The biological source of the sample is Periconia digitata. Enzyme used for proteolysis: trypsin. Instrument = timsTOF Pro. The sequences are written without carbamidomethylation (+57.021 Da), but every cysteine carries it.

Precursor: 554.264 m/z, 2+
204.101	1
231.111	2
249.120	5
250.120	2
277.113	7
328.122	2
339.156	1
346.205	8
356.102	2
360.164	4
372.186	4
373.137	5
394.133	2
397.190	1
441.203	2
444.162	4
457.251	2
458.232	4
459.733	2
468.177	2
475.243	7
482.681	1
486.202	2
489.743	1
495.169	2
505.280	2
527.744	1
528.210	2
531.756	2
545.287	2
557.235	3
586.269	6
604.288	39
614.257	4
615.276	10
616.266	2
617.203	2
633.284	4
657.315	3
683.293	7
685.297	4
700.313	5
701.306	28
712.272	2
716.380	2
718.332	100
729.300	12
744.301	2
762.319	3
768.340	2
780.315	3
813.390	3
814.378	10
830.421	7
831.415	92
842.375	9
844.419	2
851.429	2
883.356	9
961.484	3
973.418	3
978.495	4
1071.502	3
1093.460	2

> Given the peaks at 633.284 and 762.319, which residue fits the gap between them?
For a gap of 129.035, the match is glutamate (E), with residue mass 129.043.

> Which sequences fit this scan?
EFLNEEAQK [99%]

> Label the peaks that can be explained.
y6 718.332
y7 831.415
y5 604.288
y6-NH3 701.306
y7-NH3 814.378
b5-H2O 615.276
y3 346.205
b2 277.113
y4 475.243
y5-H2O 586.269
y6-H2O 700.313
a2 249.120
y8 978.495
b5 633.284
b3-H2O 372.186
y7-H2O 813.390
b6 762.319
b6-H2O 744.301
b5-NH3 616.266
y8(2+) 489.743

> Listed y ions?
y3, y4, y5, y6, y7 and y8.